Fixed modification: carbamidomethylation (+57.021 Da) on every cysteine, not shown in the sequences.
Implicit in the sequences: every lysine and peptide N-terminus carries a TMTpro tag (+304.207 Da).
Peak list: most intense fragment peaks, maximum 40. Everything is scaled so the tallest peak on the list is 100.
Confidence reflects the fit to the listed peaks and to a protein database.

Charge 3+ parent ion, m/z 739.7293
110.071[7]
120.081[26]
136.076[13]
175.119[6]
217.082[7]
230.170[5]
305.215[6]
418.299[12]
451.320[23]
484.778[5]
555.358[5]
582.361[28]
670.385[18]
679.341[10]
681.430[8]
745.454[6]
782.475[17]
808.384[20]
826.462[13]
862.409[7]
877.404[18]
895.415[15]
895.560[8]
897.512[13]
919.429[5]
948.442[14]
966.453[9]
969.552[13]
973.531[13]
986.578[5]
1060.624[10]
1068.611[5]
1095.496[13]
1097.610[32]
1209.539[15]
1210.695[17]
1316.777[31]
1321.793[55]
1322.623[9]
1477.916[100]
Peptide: AGDMESAENILTVMK, 99%
Error: -0.8 ppm
Species: Rattus norvegicus
Residues the ladder does not order: A1-M4
Identified fragments: 305.215 is tag ion, 451.320 is y1, 582.361 is y2, 679.341 is b4, 681.430 is y3, 782.475 is y4, 808.384 is b5, 877.404 is b6-H2O, 895.415 is b6, 895.560 is y5, 948.442 is b7-H2O, 966.453 is b7, 1095.496 is b8, 1209.539 is b9, 1322.623 is b10

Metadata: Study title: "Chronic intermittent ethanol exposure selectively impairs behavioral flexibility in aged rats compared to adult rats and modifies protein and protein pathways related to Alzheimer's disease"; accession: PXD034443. The specimen is from Rattus norvegicus. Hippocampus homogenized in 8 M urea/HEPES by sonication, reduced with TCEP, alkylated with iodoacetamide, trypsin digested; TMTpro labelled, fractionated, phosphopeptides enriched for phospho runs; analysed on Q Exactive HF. The sample: material: hippocampus; time: young adult (8 weeks old at start); tmt mix: ethanol gavage and water gavage rats; fraction: 1. Enzyme used for proteolysis: trypsin. The instrument was Q Exactive HF.